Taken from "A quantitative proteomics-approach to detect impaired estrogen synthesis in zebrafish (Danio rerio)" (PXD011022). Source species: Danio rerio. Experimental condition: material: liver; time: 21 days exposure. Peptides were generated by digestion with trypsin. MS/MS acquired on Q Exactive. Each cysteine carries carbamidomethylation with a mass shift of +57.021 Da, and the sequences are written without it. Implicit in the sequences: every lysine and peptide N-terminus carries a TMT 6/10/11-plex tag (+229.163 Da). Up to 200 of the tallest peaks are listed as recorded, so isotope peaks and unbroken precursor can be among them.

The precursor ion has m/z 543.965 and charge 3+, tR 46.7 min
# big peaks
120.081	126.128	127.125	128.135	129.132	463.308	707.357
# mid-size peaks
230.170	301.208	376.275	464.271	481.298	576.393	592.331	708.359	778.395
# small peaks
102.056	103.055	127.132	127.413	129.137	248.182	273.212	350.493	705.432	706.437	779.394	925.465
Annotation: 376.275 = y1 +K; 463.308 = y2 +S; 576.393 = y3 +I; 705.432 = y4 +E; 301.208 = b1 +A; 464.271 = b2 +Y; 592.331 = b3 +Q; 707.357 = b4 +D; 778.395 = b5 +A; 925.465 = b6 +F; 273.212 = a1; 102.056 = immonium E; 120.081 = immonium F; 230.170 = tag ion; 126.128 = reporter; 127.125 = reporter; 127.132 = reporter; 128.135 = reporter; 129.132 = reporter; 129.137 = reporter; 706.437 = y4 iso1; 708.359 = b4 iso1; 779.394 = b5 iso1
Possible sequences: {"AYQDAFEISK": "very high"}
Modifications: only the fixed ones; Monoisotopic mass: 1628.8816 Da; Explained intensity: 96%; Backbone bonds with an ion: 9 of 9; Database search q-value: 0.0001; Neutral mass: 1628.873 Da; Residues whose order the peaks leave open: none